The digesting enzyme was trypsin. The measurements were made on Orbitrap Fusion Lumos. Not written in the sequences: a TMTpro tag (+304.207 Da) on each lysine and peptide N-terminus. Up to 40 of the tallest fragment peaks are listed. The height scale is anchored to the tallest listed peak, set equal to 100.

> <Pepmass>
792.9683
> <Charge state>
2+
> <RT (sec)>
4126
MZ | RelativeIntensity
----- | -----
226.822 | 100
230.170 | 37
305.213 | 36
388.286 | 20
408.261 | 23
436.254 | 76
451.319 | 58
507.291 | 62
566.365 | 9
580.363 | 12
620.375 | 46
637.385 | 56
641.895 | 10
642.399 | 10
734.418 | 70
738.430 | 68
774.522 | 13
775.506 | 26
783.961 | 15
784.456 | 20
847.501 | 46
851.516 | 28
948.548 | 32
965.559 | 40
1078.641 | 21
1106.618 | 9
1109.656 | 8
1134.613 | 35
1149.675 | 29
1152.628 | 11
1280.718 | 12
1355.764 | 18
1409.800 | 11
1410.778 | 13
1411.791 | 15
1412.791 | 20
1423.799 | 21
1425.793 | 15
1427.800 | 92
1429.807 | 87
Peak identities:
  451.319 y1
  580.363 y2
  637.385 y3
  738.430 y4
  851.516 y5
  965.559 y6
  1078.641 y7
  1149.675 y8
  436.254 b1
  507.291 b2
  620.375 b3
  734.418 b4
  847.501 b5
  948.548 b6
  1134.613 b8
  408.261 a1
  1106.618 a8
  783.961 parent-18^2
  784.456 parent-17^2
  305.213 intact tag
Ranking:
- MALNLTGEK: 0.99
Molecular formula: C57[13C]14H123N13[15N]4O20S; Calculated mass: 1583.9202 Da; Matched intensity: 59%; Neutral mass: 1583.922 Da; Order not shown by the fragments: none